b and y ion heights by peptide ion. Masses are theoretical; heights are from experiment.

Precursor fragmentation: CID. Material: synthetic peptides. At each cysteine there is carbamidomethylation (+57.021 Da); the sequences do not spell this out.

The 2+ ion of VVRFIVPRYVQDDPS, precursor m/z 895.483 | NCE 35
- {318.130, 1} y3
- {355.245, 1} b3
- {406.263, 1} b7 2+
- {433.157, 1} y4
- {484.314, 1} b8 2+
- {490.228, 1} y8 2+
- {502.314, 1} b4
- {561.215, 1} y5
- {565.845, 1} b9 2+
- {588.288, 1} y10 2+
- {615.380, 1} b10 2+
- {615.398, 1} b5
- {679.409, 1} b11 2+
- {714.466, 2} b6
- {718.364, 1} y12 2+
- {736.922, 19} b12 2+
- {794.436, 100} b13 2+
- {796.415, 4} y13 2+
- {811.519, 1} b7
- {823.347, 1} y7
- {842.962, 1} b14 2+
- {967.620, 1} b8
- {979.448, 1} y8
- {1076.501, 1} y9
- {1130.683, 1} b9
- {1175.569, 1} y10
- {1229.752, 1} b10
- {1288.653, 1} y11
- {1357.810, 1} b11
- {1435.722, 1} y12
- {1472.837, 1} b12

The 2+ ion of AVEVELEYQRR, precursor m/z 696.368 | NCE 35
- {300.155, 13} b3
- {331.220, 2} y2
- {376.196, 1} y5 2+
- {399.224, 11} b4
- {432.738, 51} y6 2+
- {459.279, 2} y3
- {497.259, 6} y7 2+
- {528.266, 8} b5
- {546.793, 100} y8 2+
- {611.315, 14} y9 2+
- {622.342, 39} y4
- {641.350, 9} b6
- {660.849, 6} y10 2+
- {751.385, 4} y5
- {770.393, 8} b7
- {864.469, 8} y6
- {933.456, 10} b8
- {993.511, 5} y7
- {1061.515, 1} b9
- {1092.580, 3} y8
- {1217.616, 35} b10
- {1221.622, 1} y9

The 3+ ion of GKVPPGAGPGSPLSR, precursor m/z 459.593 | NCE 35
- {131.579, 1} y2 2+
- {143.100, 1} b3 2+
- {175.119, 2} y1
- {186.124, 17} b2
- {188.121, 1} y3 2+
- {236.648, 13} y4 2+
- {240.152, 8} b5 2+
- {262.151, 4} y2
- {280.164, 4} y5 2+
- {285.192, 21} b3
- {304.182, 8} b7 2+
- {308.674, 1} y6 2+
- {332.692, 23} b8 2+
- {357.201, 100} y7 2+
- {375.235, 6} y3
- {381.219, 10} b9 2+
- {382.245, 10} b4
- {385.711, 56} y8 2+
- {409.730, 8} b10 2+
- {421.230, 9} y9 2+
- {449.741, 4} y10 2+
- {453.246, 62} b11 2+
- {472.288, 42} y4
- {479.298, 3} b5
- {498.267, 22} y11 2+
- {501.772, 7} b12 2+
- {536.319, 9} b6
- {546.793, 65} y12 2+
- {558.314, 4} b13 2+
- {559.320, 16} y5
- {596.328, 51} y13 2+
- {607.356, 33} b7
- {616.341, 17} y6
- {660.375, 1} y14 2+
- {664.378, 46} b8
- {713.394, 14} y7
- {761.430, 1} b9
- {770.416, 4} y8
- {818.452, 2} b10
- {841.453, 1} y9
- {898.474, 1} y10
- {905.484, 4} b11
- {995.527, 1} y11
- {1002.537, 1} b12

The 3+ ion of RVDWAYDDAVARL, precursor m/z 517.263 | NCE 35
- {180.124, 1} y3 2+
- {186.106, 1} b3 2+
- {229.658, 1} y4 2+
- {256.177, 1} b2
- {265.176, 1} y5 2+
- {279.145, 2} b4 2+
- {288.203, 5} y2
- {314.664, 2} b5 2+
- {322.690, 2} y6 2+
- {359.240, 30} y3
- {371.204, 1} b3
- {380.203, 3} y7 2+
- {396.195, 7} b6 2+
- {453.709, 4} b7 2+
- {458.309, 23} y4
- {461.735, 5} y8 2+
- {497.254, 1} y9 2+
- {511.222, 1} b8 2+
- {529.346, 5} y5
- {546.741, 28} b9 2+
- {557.283, 1} b4
- {590.293, 1} y10 2+
- {596.275, 25} b10 2+
- {628.320, 12} b5
- {631.794, 7} b11 2+
- {644.373, 5} y6
- {709.844, 100} b12 2+
- {759.400, 5} y7
- {791.383, 6} b6
- {906.410, 2} b7
- {922.463, 1} y8
- {993.500, 1} y9
- {1021.437, 2} b8
- {1092.474, 3} b9

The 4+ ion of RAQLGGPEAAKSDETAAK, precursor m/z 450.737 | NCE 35
- {145.097, 1} y3 2+
- {147.113, 1} y1
- {178.606, 1} b3 2+
- {195.621, 1} y4 2+
- {218.150, 1} y2
- {228.146, 2} b2
- {235.148, 5} b4 2+
- {260.142, 1} y5 2+
- {263.658, 15} b5 2+
- {283.815, 2} y8 3+
- {289.187, 1} y3
- {292.169, 8} b6 2+
- {317.656, 1} y6 2+
- {331.173, 1} y10 3+
- {340.696, 1} b7 2+
- {356.204, 28} b3
- {360.537, 1} b11 3+
- {361.172, 1} y7 2+
- {374.188, 1} y11 3+
- {389.547, 1} b12 3+
- {390.235, 1} y4
- {405.217, 4} b8 2+
- {406.538, 100} y12 3+
- {425.219, 1} y8 2+
- {425.546, 42} y13 3+
- {440.735, 2} b9 2+
- {444.553, 1} y14 3+
- {460.738, 6} y9 2+
- {469.288, 8} b4
- {470.904, 1} b14 3+
- {476.254, 1} b10 2+
- {482.247, 10} y15 3+
- {496.256, 11} y10 2+
- {504.586, 1} b15 3+
- {519.277, 1} y5
- {524.934, 1} y16 3+
- {526.310, 13} b5
- {528.266, 4} b16 3+
- {540.301, 1} b11 2+
- {548.613, 1} y17 3+
- {551.945, 4} b17 3+
- {560.778, 9} y11 2+
- {583.331, 24} b6
- {609.304, 22} y12 2+
- {634.304, 1} y6
- {637.815, 22} y13 2+
- {641.331, 1} b13 2+
- {666.326, 35} y14 2+
- {705.852, 1} b14 2+
- {721.336, 1} y7
- {722.868, 4} y15 2+
- {756.376, 1} b15 2+
- {791.895, 1} b16 2+
- {809.426, 1} b8
- {827.413, 1} b17 2+
- {849.431, 1} y8
- {880.464, 1} b9
- {951.501, 1} b10
- {991.505, 1} y10

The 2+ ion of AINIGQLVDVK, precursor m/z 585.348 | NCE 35
- {185.128, 5} b2
- {246.181, 13} y2
- {287.184, 1} y5 2+
- {299.171, 31} b3
- {351.213, 1} y6 2+
- {361.208, 48} y3
- {412.255, 28} b4
- {436.266, 1} y8 2+
- {460.277, 20} y4
- {469.277, 7} b5
- {493.287, 42} y9 2+
- {549.830, 2} y10 2+
- {573.361, 10} y5
- {597.336, 3} b6
- {701.419, 12} y6
- {710.420, 11} b7
- {758.441, 100} y7
- {809.488, 32} b8
- {871.525, 20} y8
- {924.515, 15} b9
- {985.568, 39} y9
- {1023.583, 16} b10

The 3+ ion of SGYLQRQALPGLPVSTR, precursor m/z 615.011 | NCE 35
- {175.119, 1} y1
- {276.167, 1} y2
- {280.164, 3} y5 2+
- {308.124, 1} b3
- {336.706, 1} y6 2+
- {353.188, 1} b6 2+
- {363.199, 1} y3
- {365.216, 1} y7 2+
- {413.743, 70} y8 2+
- {417.217, 1} b7 2+
- {421.208, 1} b4
- {452.735, 16} b8 2+
- {462.267, 1} y4
- {470.285, 5} y9 2+
- {505.803, 1} y10 2+
- {509.277, 100} b9 2+
- {549.267, 1} b5
- {557.804, 5} b10 2+
- {559.320, 39} y5
- {569.833, 1} y11 2+
- {586.315, 7} b11 2+
- {642.857, 48} b12 2+
- {647.883, 2} y12 2+
- {672.404, 3} y6
- {691.383, 1} b13 2+
- {705.368, 1} b6
- {711.912, 3} y13 2+
- {729.425, 9} y7
- {740.917, 1} b14 2+
- {768.454, 3} y14 2+
- {784.433, 1} b15 2+
- {826.478, 95} y8
- {833.426, 1} b7
- {834.957, 1} b16 2+
- {849.986, 1} y15 2+
- {878.497, 1} y16 2+
- {904.464, 6} b8
- {939.562, 2} y9
- {1010.599, 1} y10
- {1017.548, 30} b9
- {1171.622, 1} b11
- {1284.706, 1} b12

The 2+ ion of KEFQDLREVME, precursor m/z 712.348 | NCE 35
- {258.145, 2} b2
- {279.101, 6} y2
- {332.160, 1} y5 2+
- {378.169, 1} y3
- {381.195, 1} b6 2+
- {405.213, 2} b3
- {446.216, 1} y7 2+
- {459.246, 1} b7 2+
- {507.212, 2} y4
- {510.245, 1} y8 2+
- {523.767, 7} b8 2+
- {533.272, 2} b4
- {573.301, 30} b9 2+
- {638.821, 100} b10 2+
- {648.299, 26} b5
- {648.300, 26} y10 2+
- {663.313, 8} y5
- {761.383, 3} b6
- {776.397, 39} y6
- {891.424, 13} y7
- {917.484, 5} b7
- {1019.483, 10} y8
- {1046.526, 3} b8
- {1145.595, 13} b9
- {1166.551, 24} y9
- {1276.635, 2} b10
- {1295.594, 18} y10